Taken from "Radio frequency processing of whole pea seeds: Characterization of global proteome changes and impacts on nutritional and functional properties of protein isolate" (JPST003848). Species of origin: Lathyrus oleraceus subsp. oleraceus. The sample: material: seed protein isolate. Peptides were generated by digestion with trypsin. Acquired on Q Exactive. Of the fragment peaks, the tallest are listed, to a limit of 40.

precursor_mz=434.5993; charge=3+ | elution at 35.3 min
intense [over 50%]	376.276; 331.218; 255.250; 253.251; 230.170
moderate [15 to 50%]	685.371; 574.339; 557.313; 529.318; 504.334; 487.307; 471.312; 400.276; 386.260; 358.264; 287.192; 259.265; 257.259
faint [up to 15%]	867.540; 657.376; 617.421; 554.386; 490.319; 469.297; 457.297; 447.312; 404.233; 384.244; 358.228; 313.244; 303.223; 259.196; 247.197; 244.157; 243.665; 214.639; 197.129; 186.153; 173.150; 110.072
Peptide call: [TMT6plex]-TPEQLQK[TMT6plex] (high, 98%)
Modifications: a TMT 6/10/11-plex tag on the N-terminus and a TMT 6/10/11-plex tag on K7
Molecular formula: C52[13C]8H102N12[15N]2O17
Calculated mass: 1300.7756 Da
Mass error: +0.3 ppm
Matched intensity: 52%
Bond coverage: 5 of 6
From protein: Glucose-6-phosphate isomerase (KIW84_011990, A0A9D5BGD5)
Protein's organism: Pisum sativum
Measured neutral mass: 1300.776 Da
Fragment annotation: y1 at 376.28 | y2 at 504.33 | y3 at 617.42 | b1 at 331.22 | b3 at 557.31 | b4 at 685.37 | y1-H2O at 358.26 | y2-NH3 at 487.31 | y2-NH3 2+ at 244.16 | a1 at 303.22 | a2 at 400.28 | a3 at 529.32 | a4 at 657.38 | tag ion at 230.17